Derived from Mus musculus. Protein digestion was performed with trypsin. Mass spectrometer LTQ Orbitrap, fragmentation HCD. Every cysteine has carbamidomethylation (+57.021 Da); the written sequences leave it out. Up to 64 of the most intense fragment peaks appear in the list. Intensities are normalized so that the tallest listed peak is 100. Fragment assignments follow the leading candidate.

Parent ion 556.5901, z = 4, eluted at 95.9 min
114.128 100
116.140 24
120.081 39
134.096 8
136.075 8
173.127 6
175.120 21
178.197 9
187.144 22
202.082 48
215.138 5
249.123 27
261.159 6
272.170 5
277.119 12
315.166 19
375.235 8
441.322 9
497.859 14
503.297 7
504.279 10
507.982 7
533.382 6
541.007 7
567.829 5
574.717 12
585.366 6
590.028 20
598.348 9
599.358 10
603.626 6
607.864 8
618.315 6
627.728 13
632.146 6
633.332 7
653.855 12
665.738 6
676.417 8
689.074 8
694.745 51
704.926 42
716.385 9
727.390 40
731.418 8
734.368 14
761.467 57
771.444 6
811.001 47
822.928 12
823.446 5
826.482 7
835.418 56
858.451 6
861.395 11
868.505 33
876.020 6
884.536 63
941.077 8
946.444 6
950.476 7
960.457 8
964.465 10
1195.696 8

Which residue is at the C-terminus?
Arginine, symbol R.

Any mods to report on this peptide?
Yes. Present: dimethylation on the N-terminus, dimethylation on K9 and dimethylation on K12.

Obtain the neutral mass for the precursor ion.
2222.331 Da. Working: subtract the proton mass 1.00728 from the m/z, then multiply by 4.

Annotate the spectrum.
y(1) +R: 175.120
y(2) +P: 272.170
y(5) +ISL: 585.366
y(6) +W: 771.444
y(7) +P: 868.505
y(10) +GNK(me2): 1195.696
y(10)(2+): 598.348
y(11)(2+) +K(me2): 676.417
y(12)(2+) +G: 704.926
y(13)(2+) +I: 761.467
y(13)(3+): 507.982
y(14)(2+) +V: 811.001
y(14)(3+): 541.007
y(15)(2+) +F: 884.536
y(15)(3+): 590.028
y(16)(2+) +I: 941.077
y(16)(3+): 627.728
y(17)(3+) +N: 665.738
y(18)(3+) +S: 694.745
y(15)-NH3(2+): 876.020
a(1): 114.128
SN internal: 202.082
IF internal: 261.159
SNI internal: 315.166
Imm-F: 120.081

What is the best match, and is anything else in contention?
(me2)-LSNIFVIGK(me2)GNK(me2)PWISLPR
Confidence in the match: 90%